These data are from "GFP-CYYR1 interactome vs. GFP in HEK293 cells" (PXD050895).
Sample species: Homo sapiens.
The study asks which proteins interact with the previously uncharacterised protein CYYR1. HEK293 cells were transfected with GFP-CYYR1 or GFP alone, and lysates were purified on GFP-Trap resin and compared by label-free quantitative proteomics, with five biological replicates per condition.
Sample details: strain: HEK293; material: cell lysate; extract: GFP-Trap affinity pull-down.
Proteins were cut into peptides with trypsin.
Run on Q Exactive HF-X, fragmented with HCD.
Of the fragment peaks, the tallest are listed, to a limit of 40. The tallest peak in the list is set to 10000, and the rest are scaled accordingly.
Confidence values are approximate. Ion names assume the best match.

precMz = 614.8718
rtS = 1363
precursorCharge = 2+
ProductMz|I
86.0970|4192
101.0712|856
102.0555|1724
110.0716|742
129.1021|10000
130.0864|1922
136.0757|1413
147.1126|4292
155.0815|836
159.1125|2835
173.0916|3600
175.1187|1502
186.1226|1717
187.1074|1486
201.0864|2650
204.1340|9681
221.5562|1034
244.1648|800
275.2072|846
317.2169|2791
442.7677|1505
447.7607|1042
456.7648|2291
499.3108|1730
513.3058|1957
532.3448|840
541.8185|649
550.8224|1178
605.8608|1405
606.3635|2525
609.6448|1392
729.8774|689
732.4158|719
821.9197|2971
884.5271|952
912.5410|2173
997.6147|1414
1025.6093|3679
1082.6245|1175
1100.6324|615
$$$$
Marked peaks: 147.1126 -> y1, 204.1340 -> y2, 317.2169 -> y3, 1100.6324 -> y10, 550.8224 -> y10++, 456.7648 -> b8++, 1025.6093 -> b9, 513.3058 -> b9++, 1082.6245 -> b10, 541.8185 -> b10++, 129.1021 -> y1-H2O, 130.0864 -> y1-NH3, 186.1226 -> y2-H2O, 187.1074 -> y2-NH3, 447.7607 -> b8-H2O++, 997.6147 -> a9, 605.8608 -> precursor-H2O++, 606.3635 -> precursor-NH3++, 86.0970 -> imm L/I, 101.0712 -> imm Q, 102.0555 -> imm E
Top hit: KLREQGSLLGK
Conf.: 90%
PTMs: none; Chemical formula: C53H97N17O16; Calculated mass: 1227.7299 Da; Mass error: -0.7 ppm; Taxon: Homo sapiens; Residues whose order the peaks leave open: L2-L8